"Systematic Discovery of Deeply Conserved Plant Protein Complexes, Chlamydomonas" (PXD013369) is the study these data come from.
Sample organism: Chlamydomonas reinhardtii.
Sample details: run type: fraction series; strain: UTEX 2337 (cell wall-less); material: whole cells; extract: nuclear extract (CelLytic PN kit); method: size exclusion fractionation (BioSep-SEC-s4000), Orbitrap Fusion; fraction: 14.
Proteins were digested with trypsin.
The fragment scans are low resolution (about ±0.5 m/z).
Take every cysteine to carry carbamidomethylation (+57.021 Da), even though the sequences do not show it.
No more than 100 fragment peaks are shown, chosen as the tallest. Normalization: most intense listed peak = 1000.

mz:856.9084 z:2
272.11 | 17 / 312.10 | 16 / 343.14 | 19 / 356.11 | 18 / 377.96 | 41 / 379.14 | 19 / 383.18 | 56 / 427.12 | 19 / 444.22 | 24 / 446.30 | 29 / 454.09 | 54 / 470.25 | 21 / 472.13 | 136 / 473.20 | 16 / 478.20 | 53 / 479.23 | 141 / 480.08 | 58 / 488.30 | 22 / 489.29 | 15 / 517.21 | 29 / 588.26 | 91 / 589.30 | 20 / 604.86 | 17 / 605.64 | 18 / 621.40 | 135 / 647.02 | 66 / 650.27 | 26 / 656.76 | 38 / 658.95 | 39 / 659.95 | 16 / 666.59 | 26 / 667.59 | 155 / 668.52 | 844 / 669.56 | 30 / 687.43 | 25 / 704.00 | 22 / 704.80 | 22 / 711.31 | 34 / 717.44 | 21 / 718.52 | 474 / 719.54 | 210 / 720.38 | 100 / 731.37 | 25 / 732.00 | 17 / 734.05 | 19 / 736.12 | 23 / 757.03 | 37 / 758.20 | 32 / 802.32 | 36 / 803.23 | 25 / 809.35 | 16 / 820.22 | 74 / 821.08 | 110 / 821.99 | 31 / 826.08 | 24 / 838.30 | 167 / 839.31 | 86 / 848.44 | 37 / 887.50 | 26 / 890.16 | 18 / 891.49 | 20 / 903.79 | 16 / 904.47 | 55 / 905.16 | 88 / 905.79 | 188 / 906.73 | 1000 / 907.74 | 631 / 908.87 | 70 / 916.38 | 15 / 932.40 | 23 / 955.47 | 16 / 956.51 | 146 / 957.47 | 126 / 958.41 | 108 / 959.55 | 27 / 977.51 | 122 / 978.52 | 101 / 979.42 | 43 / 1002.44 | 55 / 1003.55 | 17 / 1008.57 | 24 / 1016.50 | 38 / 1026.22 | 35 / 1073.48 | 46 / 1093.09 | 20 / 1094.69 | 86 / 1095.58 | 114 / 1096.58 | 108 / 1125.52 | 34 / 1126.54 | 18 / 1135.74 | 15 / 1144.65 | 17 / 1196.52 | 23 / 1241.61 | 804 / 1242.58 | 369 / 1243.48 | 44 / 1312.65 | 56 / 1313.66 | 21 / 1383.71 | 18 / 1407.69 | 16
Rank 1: EAEAAPAADEAVAAEAAR 0.99
Modified residues: none
Molecular formula: C70H113N21O29
Calculated monoisotopic mass: 1711.8013 Da
Precursor mass error: +0.5 ppm
Matched intensity: 25%
Cleavages seen: 10 of 17
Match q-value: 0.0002
Observed mass: 1711.802 Da
Marked peaks:
| m/z | ion |
|---|---|
| 446.30 | y4 |
| 517.21 | y5 |
| 588.26 | y6 |
| 687.43 | y7 |
| 887.50 | y9 |
| 1002.44 | y10 |
| 1073.48 | y11 |
| 1241.61 | y13 |
| 621.40 | y13(2+) |
| 1312.65 | y14 |
| 656.76 | y14(2+) |
| 757.03 | y16(2+) |
| 472.13 | b5 |
| 711.31 | b8 |
| 1026.22 | b11 |
| 1125.52 | b12 |
| 1196.52 | b13 |
| 383.18 | b4-18 |
| 454.09 | b5-18 |
| 473.20 | b5 M+1 |
| 589.30 | y6 M+1 |
| 1003.55 | y10 M+1 |
| 1242.58 | y13 M+1 |
| 1313.66 | y14 M+1 |